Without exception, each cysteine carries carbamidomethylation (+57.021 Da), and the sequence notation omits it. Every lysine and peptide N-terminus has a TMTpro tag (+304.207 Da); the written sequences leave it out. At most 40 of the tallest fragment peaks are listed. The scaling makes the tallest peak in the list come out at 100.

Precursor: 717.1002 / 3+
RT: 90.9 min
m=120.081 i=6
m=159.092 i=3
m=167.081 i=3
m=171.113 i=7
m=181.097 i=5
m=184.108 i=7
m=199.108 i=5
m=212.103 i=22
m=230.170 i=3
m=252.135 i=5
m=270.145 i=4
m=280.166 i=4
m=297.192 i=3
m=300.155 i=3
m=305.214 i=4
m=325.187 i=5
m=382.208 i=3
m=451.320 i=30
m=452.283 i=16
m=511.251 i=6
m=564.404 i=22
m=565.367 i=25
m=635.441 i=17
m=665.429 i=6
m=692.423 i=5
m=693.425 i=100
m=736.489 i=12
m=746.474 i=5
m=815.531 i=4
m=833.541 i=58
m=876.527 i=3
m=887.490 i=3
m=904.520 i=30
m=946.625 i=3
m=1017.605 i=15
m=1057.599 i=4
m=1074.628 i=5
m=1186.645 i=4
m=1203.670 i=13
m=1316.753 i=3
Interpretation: FIQPNIGELPTALK, high
Modified residues: only the fixed ones
Chemical formula: C88[13C]14H167N19[15N]4O26
Monoisotopic mass: 2148.2804 Da
Cleavages seen: 12 of 13
Measured neutral mass: 2148.279 Da
Order not shown by the fragments: P4-N5
Peak labels: 451.320 y1; 564.404 y2; 635.441 y3; 736.489 y4; 833.541 y5; 946.625 y6; 452.283 b1; 565.367 b2; 693.425 b3; 904.520 b5; 1017.605 b6; 1074.628 b7; 1203.670 b8; 1316.753 b9; 815.531 y5-H2O; 887.490 b5-NH3; 1057.599 b7-NH3; 1186.645 b8-NH3; 665.429 a3; 876.527 a5; 171.113 int. IG; 181.097 int. PT-H2O; 184.108 int. PN-CO; 199.108 int. PT; 212.103 int. PN; 252.135 int. PTA-H2O; 270.145 int. PTA; 300.155 int. IGE; 325.187 int. PNI; 382.208 int. PNIG; 511.251 int. PNIGE; 120.081 F immonium; 305.214 intact tag

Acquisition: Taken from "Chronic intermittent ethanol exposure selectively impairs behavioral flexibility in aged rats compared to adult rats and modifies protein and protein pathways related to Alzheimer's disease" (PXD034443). The sample comes from Rattus norvegicus. Conditions of this sample: material: hippocampus; time: aged (70 weeks old at start); tmt mix: ethanol gavage and water gavage rats; fraction: 15. Digestion: trypsin. The measurements were made on Q Exactive HF.